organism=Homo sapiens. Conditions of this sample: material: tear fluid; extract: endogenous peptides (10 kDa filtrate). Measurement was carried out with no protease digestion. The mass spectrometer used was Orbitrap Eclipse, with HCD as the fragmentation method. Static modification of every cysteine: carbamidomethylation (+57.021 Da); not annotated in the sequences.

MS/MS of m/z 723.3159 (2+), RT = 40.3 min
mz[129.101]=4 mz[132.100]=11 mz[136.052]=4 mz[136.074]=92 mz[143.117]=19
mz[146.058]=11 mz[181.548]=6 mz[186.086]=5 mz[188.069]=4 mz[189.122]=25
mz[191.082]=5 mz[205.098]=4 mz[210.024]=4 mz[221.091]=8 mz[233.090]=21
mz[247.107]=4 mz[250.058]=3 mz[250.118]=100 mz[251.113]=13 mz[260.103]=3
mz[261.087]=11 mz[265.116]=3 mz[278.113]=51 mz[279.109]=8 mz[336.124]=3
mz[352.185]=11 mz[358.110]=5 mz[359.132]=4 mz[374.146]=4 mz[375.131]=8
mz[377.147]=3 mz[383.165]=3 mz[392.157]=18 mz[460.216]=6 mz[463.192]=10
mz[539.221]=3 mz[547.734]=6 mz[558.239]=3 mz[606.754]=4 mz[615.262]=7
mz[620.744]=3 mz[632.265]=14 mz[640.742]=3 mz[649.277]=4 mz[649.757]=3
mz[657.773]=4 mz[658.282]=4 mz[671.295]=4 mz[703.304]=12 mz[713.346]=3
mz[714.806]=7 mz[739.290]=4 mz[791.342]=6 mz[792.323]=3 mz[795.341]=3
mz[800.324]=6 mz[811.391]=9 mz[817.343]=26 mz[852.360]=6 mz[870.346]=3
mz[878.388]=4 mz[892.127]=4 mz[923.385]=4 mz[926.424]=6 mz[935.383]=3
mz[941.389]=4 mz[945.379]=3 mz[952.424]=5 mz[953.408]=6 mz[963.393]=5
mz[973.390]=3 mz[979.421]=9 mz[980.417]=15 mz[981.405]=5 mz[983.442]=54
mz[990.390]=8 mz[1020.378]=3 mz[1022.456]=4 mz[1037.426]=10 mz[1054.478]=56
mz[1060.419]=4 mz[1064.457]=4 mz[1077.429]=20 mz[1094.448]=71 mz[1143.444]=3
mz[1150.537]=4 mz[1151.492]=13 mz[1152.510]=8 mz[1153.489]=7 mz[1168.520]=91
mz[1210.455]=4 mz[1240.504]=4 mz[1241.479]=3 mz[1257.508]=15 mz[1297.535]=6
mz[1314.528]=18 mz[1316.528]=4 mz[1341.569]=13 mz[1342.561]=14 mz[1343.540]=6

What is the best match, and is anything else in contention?
  NYNAGDRSTDYGI: 0.99

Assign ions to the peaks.
132.100 y1, 136.074 immonium Y, 186.086 internal NA, 189.122 y2, 221.091 internal YG, 250.118 a2, 260.103 b2-H2O, 261.087 b2-NH3, 278.113 b2, 352.185 y3, 374.146 b3-H2O, 375.131 b3-NH3, 392.157 b3, 460.216 internal DRST, 463.192 b4, 539.221 b10-NH3 2+, 547.734 b10 2+, 620.744 b11-NH3 2+, 657.773 b12 2+, 714.806 precursor-NH3 2+, 791.342 b7, 811.391 y7, 926.424 y8, 979.421 b9, 983.442 y9, 1054.478 y10, 1077.429 b10-NH3, 1094.448 b10, 1151.492 y11-NH3, 1168.520 y11, 1257.508 b11, 1314.528 b12

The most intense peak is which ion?
The peak at m/z 250.118 belongs to a2, i.e. the first 2 residues (NY), charge 1+, minus CO.

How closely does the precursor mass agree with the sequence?
Calculation gives m/z 723.3182, hence an error of -3.2 ppm.

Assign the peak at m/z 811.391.
The signal at m/z 811.391 corresponds to y7, namely the last 7 residues (RSTDYGI), charge 1+.